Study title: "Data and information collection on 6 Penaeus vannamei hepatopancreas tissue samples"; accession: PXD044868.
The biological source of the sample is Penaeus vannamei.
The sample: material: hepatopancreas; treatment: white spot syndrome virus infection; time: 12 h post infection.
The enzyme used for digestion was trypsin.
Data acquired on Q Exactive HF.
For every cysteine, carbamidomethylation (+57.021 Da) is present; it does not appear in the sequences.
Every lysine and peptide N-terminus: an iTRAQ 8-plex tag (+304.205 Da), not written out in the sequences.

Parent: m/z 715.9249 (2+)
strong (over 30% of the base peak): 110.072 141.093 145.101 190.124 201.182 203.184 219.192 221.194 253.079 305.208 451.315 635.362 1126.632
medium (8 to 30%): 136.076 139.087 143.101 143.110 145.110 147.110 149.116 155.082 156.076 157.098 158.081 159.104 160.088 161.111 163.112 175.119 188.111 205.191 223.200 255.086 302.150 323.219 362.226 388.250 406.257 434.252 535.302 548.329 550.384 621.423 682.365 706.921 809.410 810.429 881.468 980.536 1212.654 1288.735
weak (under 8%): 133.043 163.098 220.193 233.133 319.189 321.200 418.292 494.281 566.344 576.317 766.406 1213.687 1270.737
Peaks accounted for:
* 451.315 = y1
* 550.384 = y2
* 621.423 = y3
* 406.257 = b1
* 535.302 = b2
* 682.365 = b3
* 810.429 = b4
* 881.468 = b5
* 980.536 = b6
* 706.921 = prec-H2O(2+)
Candidate: TEFQAVK
Confidence in the match: 0.75